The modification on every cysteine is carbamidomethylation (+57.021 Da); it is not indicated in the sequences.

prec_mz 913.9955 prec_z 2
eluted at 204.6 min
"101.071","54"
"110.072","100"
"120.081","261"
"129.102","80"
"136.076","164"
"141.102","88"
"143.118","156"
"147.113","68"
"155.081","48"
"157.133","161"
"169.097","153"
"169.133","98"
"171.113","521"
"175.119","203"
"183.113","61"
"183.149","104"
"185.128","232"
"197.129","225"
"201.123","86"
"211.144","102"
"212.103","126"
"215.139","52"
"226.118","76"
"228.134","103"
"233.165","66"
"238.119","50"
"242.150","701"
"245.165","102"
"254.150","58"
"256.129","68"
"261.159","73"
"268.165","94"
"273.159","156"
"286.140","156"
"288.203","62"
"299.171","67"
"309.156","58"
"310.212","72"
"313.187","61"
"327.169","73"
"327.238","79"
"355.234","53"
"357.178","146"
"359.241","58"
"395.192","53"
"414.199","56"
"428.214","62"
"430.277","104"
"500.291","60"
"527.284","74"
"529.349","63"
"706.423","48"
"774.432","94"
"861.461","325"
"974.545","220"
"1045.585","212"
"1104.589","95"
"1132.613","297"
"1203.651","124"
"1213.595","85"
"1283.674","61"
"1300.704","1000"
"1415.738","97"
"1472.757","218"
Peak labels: 141.102 (internal PA-28) | 143.118 (a2) | 157.133 (internal AL-28) | 169.097 (internal PA) | 171.113 (b2) | 175.119 (y1) | 183.113 (internal LS-18) | 185.128 (internal AL) | 201.123 (internal LS) | 238.119 (internal PAS-18) | 242.150 (b3) | 256.129 (internal PAS) | 286.140 (internal LGD) | 288.203 (y2) | 313.187 (internal AALG) | 327.169 (internal PASA) | 327.238 (a4) | 355.234 (b4) | 357.178 (internal ALGD) | 359.241 (y3) | 430.277 (y4) | 527.284 (b6) | 529.349 (y5) | 774.432 (y7) | 861.461 (y8) | 974.545 (y9) | 1045.585 (y10) | 1132.613 (y11) | 1203.651 (y12) | 1283.674 (y13-17) | 1300.704 (y13) | 1415.738 (y14) | 1472.757 (y15)
Plausible peptides:
* VAALGDPASALSNMVAALR: 0.99
PTMs: none; Elemental formula: C78H135N23O25S; Calculated monoisotopic mass: 1825.9720 Da; Matched intensity: 68%; Bond coverage: 16 of 18; Organism: Homo sapiens; Precursor neutral mass: 1825.976 Da; Stretches of unproven order: V1-A2, N13-M14

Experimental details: The sample comes from Homo sapiens. The sample: material: breast tumour tissue (FFPE) spiked with super-SILAC mix. The data were collected using HCD fragmentation.